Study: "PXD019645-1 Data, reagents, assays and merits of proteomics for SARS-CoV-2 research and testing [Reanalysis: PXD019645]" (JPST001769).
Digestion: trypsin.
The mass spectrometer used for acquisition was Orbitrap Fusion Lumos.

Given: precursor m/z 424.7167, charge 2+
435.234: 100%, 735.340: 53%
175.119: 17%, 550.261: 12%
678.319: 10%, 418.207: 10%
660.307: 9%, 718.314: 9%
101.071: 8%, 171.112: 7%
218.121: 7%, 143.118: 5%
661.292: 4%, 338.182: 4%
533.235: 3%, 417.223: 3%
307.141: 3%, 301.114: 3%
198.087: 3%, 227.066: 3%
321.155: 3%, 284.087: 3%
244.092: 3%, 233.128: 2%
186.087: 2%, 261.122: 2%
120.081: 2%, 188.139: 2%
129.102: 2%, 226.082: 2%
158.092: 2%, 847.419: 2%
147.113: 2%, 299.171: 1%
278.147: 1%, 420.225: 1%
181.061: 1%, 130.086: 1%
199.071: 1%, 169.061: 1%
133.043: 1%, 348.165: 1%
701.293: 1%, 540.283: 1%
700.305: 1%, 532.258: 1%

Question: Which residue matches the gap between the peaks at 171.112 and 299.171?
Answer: The distance between the peaks is 128.059, which fits the residue mass of glutamine (Q), 128.059.

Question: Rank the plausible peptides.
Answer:
1. LGQDPYR	99%

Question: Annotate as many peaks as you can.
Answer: 435.23 -> y3, 735.34 -> y6, 175.12 -> y1, 550.26 -> y4, 678.32 -> y5, 418.21 -> y3-NH3, 660.31 -> y5-H2O, 718.31 -> y6-NH3, 101.07 -> Q immonium, 171.11 -> b2, 143.12 -> a2, 661.29 -> y5-NH3, 338.18 -> y2, 533.24 -> y4-NH3, 417.22 -> y3-H2O, 301.11 -> internal GQD, 321.16 -> y2-NH3, 244.09 -> internal QD, 233.13 -> internal PY-CO, 186.09 -> internal GQ, 261.12 -> internal PY, 158.09 -> y1-NH3, 299.17 -> b3

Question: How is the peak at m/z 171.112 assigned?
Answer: The ion observed at m/z 171.112 is b2. It represents the first 2 residues (LG), charge 1+.

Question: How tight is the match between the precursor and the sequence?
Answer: We calculate m/z 424.7167, so the error is 0.0 ppm.

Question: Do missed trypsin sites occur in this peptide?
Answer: No missed sites.